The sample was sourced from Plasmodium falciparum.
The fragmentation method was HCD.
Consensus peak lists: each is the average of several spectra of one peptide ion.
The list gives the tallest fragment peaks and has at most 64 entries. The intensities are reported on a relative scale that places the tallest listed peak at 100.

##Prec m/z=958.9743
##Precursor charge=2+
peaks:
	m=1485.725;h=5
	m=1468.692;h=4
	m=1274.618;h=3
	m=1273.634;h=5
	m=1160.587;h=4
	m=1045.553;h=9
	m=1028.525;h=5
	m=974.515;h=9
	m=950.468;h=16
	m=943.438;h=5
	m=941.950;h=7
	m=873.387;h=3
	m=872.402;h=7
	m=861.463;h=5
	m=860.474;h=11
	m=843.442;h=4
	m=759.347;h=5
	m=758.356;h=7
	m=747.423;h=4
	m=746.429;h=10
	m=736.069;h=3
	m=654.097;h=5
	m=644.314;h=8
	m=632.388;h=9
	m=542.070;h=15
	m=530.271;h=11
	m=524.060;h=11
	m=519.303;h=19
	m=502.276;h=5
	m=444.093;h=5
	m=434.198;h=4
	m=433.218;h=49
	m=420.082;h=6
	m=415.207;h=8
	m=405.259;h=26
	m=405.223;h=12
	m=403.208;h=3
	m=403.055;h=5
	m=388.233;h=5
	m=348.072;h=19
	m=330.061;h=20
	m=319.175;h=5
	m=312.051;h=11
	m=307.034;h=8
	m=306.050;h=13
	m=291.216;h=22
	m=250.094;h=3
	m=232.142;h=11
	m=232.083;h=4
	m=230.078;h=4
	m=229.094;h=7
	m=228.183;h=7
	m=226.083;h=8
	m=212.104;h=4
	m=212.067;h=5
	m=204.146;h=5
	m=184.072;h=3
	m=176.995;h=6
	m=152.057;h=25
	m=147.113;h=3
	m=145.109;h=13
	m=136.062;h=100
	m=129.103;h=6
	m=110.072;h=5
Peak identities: y1 +K[iTRAQ4plex] 291.216 | y2 +N 405.259 | y3 +N 519.303 | y4 +L 632.388 | y5 +N 746.429 | y6 +N 860.474 | y7 +N 974.515 | y8 +A 1045.553 | y10 +NN 1273.634 | b1 +[iTRAQ4plex]-S 232.142 | b2 +S 319.175 | b3 +N 433.218 | b4 +P 530.271 | b5 +N 644.314 | b6 +N 758.356 | b7 +N 872.402 | b8 +A 943.438 | y2-NH3 388.233 | y3-NH3 502.276 | y6-NH3 843.442 | y8-NH3 1028.525 | b3-H2O 415.207 | a1 204.146 | a3 405.223 | precursor-NH3²⁺ 950.468 | int NP 212.104 | int NN 229.094 | cleaved tag 145.109 | y5+i 747.423 | b6+i 759.347 | y6+i 861.463 | y10+i 1274.618
Interpretation: [iTRAQ4plex]-SSNPNNNANNNLNNK[iTRAQ4plex]
Match confidence: very high, 99%
Formula: C70[13C]6H125N27[15N]2O29
Monoisotopic mass: 1915.9340 Da
Share of listed intensity explained: 50%
Bonds covered: 14 of 14
Residues whose order the peaks leave open: none